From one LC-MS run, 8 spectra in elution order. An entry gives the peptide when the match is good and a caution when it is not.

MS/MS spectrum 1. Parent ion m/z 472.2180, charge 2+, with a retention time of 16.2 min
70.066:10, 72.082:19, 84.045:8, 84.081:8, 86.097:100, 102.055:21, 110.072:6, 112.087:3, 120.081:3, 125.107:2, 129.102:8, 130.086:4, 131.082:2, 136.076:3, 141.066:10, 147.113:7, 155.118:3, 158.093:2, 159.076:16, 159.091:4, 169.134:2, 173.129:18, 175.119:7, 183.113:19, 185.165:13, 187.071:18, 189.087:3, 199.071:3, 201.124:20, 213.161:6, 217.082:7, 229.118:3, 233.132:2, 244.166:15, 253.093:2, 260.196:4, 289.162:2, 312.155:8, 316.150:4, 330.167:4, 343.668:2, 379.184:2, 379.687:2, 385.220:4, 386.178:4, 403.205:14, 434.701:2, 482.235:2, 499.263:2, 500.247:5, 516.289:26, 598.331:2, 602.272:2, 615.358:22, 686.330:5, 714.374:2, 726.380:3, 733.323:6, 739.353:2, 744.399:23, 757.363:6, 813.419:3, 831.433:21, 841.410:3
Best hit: GEAWDHTK [0.85] / another sequence or form [0.15]
Formula: C41H58N12O14
Precursor error: +2.0 ppm
Share of listed intensity explained: 23%
Observed mass: 942.421 Da
Residues the ladder does not order: G1-E2, H6-T7
Peak assignments: 84.045 (imm E-H2O), 84.081 (imm K-NH3), 102.055 (imm E), 110.072 (imm H), 129.102 (y1-H2O), 130.086 (y1-NH3), 147.113 (y1), 159.076 (a2), 159.091 (imm W), 187.071 (b2), 343.668 (y5^2), 379.184 (y6^2), 385.220 (y3), 434.701 (y7-H2O^2), 482.235 (y4-H2O), 500.247 (y4), 686.330 (y5), 739.353 (y6-H2O), 757.363 (y6)

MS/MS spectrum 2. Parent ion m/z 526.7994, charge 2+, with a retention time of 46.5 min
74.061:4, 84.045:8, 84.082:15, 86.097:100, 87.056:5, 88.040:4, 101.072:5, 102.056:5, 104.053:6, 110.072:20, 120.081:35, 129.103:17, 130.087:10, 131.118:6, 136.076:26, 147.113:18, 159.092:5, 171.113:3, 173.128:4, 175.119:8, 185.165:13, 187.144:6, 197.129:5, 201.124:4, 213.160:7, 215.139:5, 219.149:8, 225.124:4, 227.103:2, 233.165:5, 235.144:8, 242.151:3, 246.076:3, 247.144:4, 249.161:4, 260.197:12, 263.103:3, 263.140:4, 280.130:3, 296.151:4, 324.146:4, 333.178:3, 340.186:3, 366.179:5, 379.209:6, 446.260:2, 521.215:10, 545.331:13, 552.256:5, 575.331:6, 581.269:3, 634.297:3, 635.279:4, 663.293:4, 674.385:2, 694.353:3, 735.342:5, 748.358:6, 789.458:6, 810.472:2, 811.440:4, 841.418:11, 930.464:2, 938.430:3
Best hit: no reliable match
Observed mass: 1051.584 Da

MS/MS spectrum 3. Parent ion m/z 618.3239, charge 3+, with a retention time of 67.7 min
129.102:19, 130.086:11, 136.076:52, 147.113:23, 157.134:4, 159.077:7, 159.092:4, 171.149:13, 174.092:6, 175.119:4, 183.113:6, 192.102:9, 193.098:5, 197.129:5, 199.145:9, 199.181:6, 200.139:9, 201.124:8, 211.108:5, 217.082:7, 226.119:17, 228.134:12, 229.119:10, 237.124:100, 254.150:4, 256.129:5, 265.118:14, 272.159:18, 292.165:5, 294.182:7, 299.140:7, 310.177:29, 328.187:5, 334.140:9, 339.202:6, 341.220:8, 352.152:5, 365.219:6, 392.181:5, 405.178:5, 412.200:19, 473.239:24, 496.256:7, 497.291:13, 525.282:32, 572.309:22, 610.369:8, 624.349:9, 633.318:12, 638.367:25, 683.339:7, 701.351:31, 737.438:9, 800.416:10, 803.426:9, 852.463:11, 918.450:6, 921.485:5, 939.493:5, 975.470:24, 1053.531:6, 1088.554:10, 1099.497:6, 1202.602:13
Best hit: TYSALLNLGDGIHMAFK via the M+2 peak [0.99]
Formula: C84H131N21O24S
Share of listed intensity explained: 45%
Observed mass: 1851.950 Da (M+2 peak)
Residues the ladder does not order: T1-Y2, A4-L6, G11-I12
Peak assignments: 129.102 (y1-H2O), 130.086 (y1-NH3), 136.076 (imm Y), 147.113 (y1), 183.113 (y3^2), 237.124 (a2), 254.150 (SAL-H2O internal), 265.118 (b2), 272.159 (SAL internal), 294.182 (y2), 334.140 (b3-H2O), 341.220 (LLN internal), 352.152 (b3), 365.219 (y3), 405.178 (b4-H2O), 496.256 (y4), 633.318 (y5), 803.426 (y7), 918.450 (y8), 975.470 (y9), 1088.554 (y10), 1202.602 (y11)
Apparently also in the isolation window: IPQWIVDSNVEVYYK (3+, m/z 618.32): 310.177 (y2), 339.202 (b3), 473.239 (y3), 525.282 (b4), 572.309 (y4), 638.367 (b5), 701.351 (y5), 737.438 (b6), 800.416 (y6), 852.463 (b7), 939.493 (b8), 1053.531 (b9)

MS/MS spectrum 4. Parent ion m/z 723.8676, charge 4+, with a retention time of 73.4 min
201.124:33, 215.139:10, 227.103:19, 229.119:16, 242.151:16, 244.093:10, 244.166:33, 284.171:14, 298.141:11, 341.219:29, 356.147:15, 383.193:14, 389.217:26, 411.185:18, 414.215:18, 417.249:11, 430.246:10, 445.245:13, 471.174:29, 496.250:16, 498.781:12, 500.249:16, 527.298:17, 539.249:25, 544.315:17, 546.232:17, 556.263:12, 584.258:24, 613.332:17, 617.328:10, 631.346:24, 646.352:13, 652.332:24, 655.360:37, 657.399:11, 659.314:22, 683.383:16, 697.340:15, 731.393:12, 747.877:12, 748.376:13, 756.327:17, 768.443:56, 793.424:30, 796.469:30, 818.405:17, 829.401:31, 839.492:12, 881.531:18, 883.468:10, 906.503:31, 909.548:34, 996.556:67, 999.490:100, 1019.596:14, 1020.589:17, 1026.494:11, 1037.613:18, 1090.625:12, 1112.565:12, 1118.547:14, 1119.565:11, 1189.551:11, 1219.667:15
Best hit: VSPSFIVLPEEDILYNEQSNDINQK via the M+1 peak [0.60] / another sequence or form [0.40]
Observed mass: 2891.441 Da (M+1 peak)
Peak assignments: 389.217 (y3), 500.249 (b5-H2O), 613.332 (b6-H2O), 617.328 (y5), 631.346 (b6), 818.405 (y7), 1189.551 (y10)

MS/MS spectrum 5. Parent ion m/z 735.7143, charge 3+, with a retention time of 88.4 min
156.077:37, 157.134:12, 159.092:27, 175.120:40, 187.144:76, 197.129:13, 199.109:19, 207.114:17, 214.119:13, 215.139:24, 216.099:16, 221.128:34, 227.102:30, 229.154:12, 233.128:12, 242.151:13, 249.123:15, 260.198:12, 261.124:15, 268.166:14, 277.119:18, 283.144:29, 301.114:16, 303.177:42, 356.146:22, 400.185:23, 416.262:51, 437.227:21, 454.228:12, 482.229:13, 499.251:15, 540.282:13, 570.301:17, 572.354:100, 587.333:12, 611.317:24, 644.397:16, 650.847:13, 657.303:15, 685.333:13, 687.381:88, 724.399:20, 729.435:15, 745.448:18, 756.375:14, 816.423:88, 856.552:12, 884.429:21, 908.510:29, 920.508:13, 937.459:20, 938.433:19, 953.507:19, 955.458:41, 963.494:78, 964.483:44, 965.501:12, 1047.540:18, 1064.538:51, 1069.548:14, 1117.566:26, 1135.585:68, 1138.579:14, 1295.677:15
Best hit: VGENVWAAGAIATFEDGVLGAR via the M+2 peak [0.99]
Formula: C98H151N27O31
Share of listed intensity explained: 56%
Observed mass: 2204.121 Da (M+2 peak)
Residues the ladder does not order: V1-N4, A8-G9, G17-V18, G20-A21
Peak assignments: 159.092 (imm W), 175.120 (y1), 214.119 (NV internal), 221.128 (TF-CO internal), 242.151 (GAI internal), 249.123 (TF internal), 277.119 (FE internal), 301.114 (GEN internal), 303.177 (y3), 400.185 (b4), 416.262 (y4), 482.229 (b5-NH3), 499.251 (b5), 572.354 (y6), 685.333 (b6), 687.381 (y7), 756.375 (b7), 816.423 (y8), 884.429 (b9), 937.459 (b10-H2O), 938.433 (b10-NH3), 955.458 (b10), 963.494 (y9), 1064.538 (y10), 1117.566 (y11-H2O), 1135.585 (y11)

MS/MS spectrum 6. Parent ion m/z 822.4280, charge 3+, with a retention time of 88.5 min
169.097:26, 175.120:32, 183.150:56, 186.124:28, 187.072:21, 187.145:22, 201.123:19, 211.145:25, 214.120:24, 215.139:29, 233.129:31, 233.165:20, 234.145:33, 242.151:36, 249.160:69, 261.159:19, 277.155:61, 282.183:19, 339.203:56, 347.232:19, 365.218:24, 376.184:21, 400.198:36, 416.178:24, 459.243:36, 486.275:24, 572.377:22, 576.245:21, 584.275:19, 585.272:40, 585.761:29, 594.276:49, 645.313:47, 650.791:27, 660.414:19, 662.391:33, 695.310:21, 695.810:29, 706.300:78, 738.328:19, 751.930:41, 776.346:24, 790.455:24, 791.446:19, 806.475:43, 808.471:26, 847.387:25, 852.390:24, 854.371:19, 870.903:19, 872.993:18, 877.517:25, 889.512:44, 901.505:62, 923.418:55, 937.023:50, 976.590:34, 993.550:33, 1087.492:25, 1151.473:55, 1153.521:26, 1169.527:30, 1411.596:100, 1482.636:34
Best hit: HLDEVSGNAYTMAVVAYALQLAK via the M+1 peak [0.90]
Formula: C110H174N28O34S
Share of listed intensity explained: 22%
Observed mass: 2464.262 Da (M+1 peak)
Residues the ladder does not order: H1-G7, Y10-T11, M12-A13, Y17-A18, L19-K23
Peak assignments: 201.123 (y2-NH3), 572.377 (y5), 585.272 (b11-H2O^2), 585.761 (b11-NH3^2), 594.276 (b11^2), 650.791 (b12-H2O^2), 695.310 (b13^2), 695.810 (b13^2 13C), 738.328 (b7), 806.475 (y7), 852.390 (b8), 877.517 (y8), 923.418 (b9), 976.590 (y9), 1169.527 (b11-H2O)

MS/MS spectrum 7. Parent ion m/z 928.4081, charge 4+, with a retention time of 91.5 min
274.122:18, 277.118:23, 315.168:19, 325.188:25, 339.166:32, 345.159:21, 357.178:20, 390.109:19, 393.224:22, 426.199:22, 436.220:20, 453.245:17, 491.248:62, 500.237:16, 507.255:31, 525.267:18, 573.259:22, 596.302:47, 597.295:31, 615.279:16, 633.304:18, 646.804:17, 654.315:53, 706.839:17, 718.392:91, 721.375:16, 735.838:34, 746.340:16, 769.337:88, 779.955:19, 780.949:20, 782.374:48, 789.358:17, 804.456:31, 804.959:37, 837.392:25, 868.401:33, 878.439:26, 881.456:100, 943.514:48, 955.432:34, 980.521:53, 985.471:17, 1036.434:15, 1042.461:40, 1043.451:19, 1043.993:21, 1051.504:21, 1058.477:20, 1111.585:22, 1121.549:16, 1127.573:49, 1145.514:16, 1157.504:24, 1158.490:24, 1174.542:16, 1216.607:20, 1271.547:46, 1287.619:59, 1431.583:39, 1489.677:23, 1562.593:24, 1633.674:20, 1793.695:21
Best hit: EINPAAGEFESLTELAMIC(cam)AMC(cam)NDSSVDYNETK via the M+1 peak [0.99]
Formula: C154H241N39O59S4
Share of listed intensity explained: 43%
Observed mass: 3709.603 Da (M+1 peak)
Residues the ladder does not order: E1-N3, P4-A5, G7-E8, F9-E10, L12-I18, N30-K33
Peak assignments: 325.188 (INP internal), 339.166 (b3-H2O), 345.159 (IC(cam)A internal), 357.178 (b3), 390.109 (C(cam)ND internal), 426.199 (y7-NH3^2), 436.220 (b4-H2O), 491.248 (y4), 507.255 (b5-H2O), 525.267 (b5), 596.302 (b6), 654.315 (y5), 769.337 (y6), 782.374 (b8), 868.401 (y7), 955.432 (y8), 1042.461 (y9), 1058.477 (b10), 1145.514 (b11), 1157.504 (y10), 1271.547 (y11), 1431.583 (y12), 1562.593 (y13), 1633.674 (y14), 1793.695 (y15)

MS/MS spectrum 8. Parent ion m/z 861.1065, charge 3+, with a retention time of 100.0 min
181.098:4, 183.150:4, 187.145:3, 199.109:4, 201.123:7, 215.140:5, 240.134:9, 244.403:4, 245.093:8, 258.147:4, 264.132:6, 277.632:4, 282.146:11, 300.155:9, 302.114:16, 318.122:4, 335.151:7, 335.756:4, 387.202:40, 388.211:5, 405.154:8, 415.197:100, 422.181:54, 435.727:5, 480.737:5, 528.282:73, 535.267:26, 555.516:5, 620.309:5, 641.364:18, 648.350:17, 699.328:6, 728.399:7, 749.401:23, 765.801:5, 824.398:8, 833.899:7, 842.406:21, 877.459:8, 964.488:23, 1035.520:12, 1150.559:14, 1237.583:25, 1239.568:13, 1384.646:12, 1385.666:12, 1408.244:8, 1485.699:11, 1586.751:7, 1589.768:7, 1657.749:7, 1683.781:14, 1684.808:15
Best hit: FD(-h2o)GLLLSGLPTTFSDASQTLISC(cam)R [0.85] / another sequence or form [0.15]
Formula: C114H181N29O37S
Precursor error: +3.2 ppm
Share of listed intensity explained: 83%
Observed mass: 2580.298 Da
Residues the ladder does not order: F1-D2, G8-L9, C23-R24
Peak assignments: 181.098 (PT-H2O internal), 187.145 (TL-CO internal), 199.109 (PT internal), 201.123 (LS internal), 215.140 (TL internal), 240.134 (LSG-H2O internal), 245.093 (b2), 258.147 (LSG internal), 282.146 (PTT-H2O internal), 300.155 (PTT internal), 302.114 (b3), 318.122 (y2-NH3), 335.151 (y2), 387.202 (a4), 405.154 (y3-NH3), 415.197 (b4), 422.181 (y3), 528.282 (b5), 535.267 (y4), 641.364 (b6), 648.350 (y5), 728.399 (b7), 749.401 (y6), 833.899 (y15-NH3^2), 842.406 (y15^2), 877.459 (y7), 964.488 (y8), 1035.520 (y9), 1150.559 (y10), 1237.583 (y11), 1384.646 (y12), 1485.699 (y13), 1586.751 (y14), 1683.781 (y15)

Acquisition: The runs appear to be proteomic (1 µg total) injections of what may be sand samples, possibly extracted with acetic acid. They fall into two groups (e1 and e2) with three runs each. Apparently 1 µg total protein injected on a Q Exactive with a 12 cm column at room temperature; acetic acid may have been used in extraction. The protease here was trypsin. Spectra were acquired by HCD fragmentation.